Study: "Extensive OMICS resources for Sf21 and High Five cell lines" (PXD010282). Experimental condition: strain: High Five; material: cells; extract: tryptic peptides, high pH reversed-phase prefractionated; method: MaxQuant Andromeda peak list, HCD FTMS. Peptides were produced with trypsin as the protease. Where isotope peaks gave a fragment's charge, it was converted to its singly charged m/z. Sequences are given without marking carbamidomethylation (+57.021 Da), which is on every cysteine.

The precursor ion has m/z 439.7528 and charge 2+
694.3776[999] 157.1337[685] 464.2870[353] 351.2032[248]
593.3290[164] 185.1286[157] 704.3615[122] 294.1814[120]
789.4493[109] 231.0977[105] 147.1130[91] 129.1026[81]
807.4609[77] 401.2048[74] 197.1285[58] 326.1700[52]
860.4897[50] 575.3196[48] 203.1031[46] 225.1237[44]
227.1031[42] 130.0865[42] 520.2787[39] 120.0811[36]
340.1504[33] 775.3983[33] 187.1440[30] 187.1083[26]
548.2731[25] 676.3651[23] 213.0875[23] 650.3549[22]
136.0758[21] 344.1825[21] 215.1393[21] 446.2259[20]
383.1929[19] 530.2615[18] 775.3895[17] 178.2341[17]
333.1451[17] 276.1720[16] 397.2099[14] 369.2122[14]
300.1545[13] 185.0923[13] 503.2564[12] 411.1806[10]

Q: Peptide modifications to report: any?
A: None.

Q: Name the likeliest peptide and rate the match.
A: ALTELGFK
Estimated confidence: 99%

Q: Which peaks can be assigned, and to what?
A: 120.0811 (F immonium); 129.1026 (y1-H2O); 130.0865 (y1-NH3); 147.1130 (y1); 157.1337 (a2); 185.1286 (b2); 187.1440 (internal LT-CO); 197.1285 (internal LT-H2O); 203.1031 (internal TE-CO); 213.0875 (internal TE-H2O); 215.1393 (internal LT); 231.0977 (internal TE); 276.1720 (y2-H2O); 294.1814 (y2); 300.1545 (internal ELG); 326.1700 (internal LTE-H2O); 344.1825 (internal LTE); 351.2032 (y3); 397.2099 (b4-H2O); 401.2048 (internal TELG); 464.2870 (y4); 575.3196 (y5-H2O); 593.3290 (y5); 676.3651 (y6-H2O); 694.3776 (y6); 789.4493 (y7-H2O); 807.4609 (y7)

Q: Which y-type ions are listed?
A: y1, y2, y3, y4, y5, y6 and y7.